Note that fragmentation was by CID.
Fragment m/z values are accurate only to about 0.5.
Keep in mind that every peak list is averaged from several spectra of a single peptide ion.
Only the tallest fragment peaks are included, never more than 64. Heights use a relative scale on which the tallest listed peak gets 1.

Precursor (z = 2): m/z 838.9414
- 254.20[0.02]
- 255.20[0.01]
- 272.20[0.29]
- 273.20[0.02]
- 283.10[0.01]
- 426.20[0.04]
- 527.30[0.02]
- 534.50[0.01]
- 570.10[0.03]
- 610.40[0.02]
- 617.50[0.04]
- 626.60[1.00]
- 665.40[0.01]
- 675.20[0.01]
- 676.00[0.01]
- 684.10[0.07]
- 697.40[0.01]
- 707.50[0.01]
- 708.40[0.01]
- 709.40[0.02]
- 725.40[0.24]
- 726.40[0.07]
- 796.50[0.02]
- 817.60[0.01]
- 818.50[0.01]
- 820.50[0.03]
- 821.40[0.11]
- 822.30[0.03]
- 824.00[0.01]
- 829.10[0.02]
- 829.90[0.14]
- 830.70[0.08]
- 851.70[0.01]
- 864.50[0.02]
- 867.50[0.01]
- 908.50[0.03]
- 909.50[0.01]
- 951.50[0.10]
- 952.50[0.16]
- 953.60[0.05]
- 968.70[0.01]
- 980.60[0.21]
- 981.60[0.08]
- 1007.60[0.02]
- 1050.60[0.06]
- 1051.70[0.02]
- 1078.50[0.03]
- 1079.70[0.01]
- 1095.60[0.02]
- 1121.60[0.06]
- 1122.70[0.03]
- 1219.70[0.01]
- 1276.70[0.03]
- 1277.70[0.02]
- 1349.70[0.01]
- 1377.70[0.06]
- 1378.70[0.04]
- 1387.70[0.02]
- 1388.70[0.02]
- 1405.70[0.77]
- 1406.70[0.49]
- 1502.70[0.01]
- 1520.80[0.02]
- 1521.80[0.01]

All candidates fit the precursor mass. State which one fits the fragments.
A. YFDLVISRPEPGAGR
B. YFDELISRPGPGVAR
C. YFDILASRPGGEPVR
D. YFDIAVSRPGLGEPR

D - YFDIAVSRPGLGEPR. The b and y ions that match come to 6 for A, 6 for B, 6 for C and 16 for D.

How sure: firm, 99%
Fragment annotation: 272.20 = y2 | 426.20 = b3 | 570.10 = y11(2+) | 617.50 = y12-H2O(2+) | 626.60 = y12(2+) | 684.10 = y13(2+) | 725.40 = y7 | 726.40 = y7+i | 829.90 = p-H2O(2+) | 951.50 = y9-NH3 | 952.50 = b8 | 953.60 = b8+i | 1050.60 = y10-NH3 | 1051.70 = y10-NH3+i | 1078.50 = a10 | 1121.60 = y11-NH3 | 1122.70 = y11-NH3+i | 1219.70 = b11 | 1276.70 = b12 | 1277.70 = b12+i | 1377.70 = a13 | 1405.70 = b13 | 1406.70 = b13+i